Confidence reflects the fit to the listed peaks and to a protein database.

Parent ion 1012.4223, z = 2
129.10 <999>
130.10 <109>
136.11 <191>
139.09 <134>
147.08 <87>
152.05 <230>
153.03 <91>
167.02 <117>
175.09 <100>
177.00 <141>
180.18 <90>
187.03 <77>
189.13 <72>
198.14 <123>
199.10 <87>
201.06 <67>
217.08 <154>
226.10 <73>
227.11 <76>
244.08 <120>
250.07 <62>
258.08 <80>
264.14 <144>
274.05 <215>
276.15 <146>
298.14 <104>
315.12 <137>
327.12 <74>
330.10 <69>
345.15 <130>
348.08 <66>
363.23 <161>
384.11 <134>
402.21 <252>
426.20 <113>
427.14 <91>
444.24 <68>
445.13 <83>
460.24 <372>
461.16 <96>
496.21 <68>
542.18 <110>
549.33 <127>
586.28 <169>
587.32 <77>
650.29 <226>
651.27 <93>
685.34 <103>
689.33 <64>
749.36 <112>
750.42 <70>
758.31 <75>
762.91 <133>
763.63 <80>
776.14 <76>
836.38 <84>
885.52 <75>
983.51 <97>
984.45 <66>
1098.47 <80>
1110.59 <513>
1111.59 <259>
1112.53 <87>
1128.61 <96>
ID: GFKS[Phospho]PPCEDFSVTGESEK, almost certain
PTMs: phosphorylation on S4; Share of listed intensity explained: 39%; Protein match: Microtubule-associated protein 1A (Map1a, Q9QYR6); Protein positions: 905-922; Species: Mus musculus; Neutral mass: 2022.830 Da; Order not fixed by the main ion series: G1-S4, P5-E8, G14-E15
Fragment matches:
- y1-H2O, 129.10
- y1, 147.08
- a2, 177.00
- b2-H2O, 187.03
- y2-H2O, 258.08
- y2, 276.15
- b3-H2O, 315.12
- y3-H2O, 345.15
- y3, 363.23
- b4-H3PO4, 402.21
- y5, 549.33
- y6, 650.29
- y6 13C, 651.27
- b13-H3PO4 2+, 689.33
- y7, 749.36
- y7 13C, 750.42
- y14 2+, 762.91
- y8, 836.38
- y9, 983.51
- y9 13C, 984.45
- y10, 1098.47

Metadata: This sample is of Mus musculus origin. Acquisition instrument: Orbitrap Fusion Lumos. MS2 resolution: low (0.5 m/z tolerance).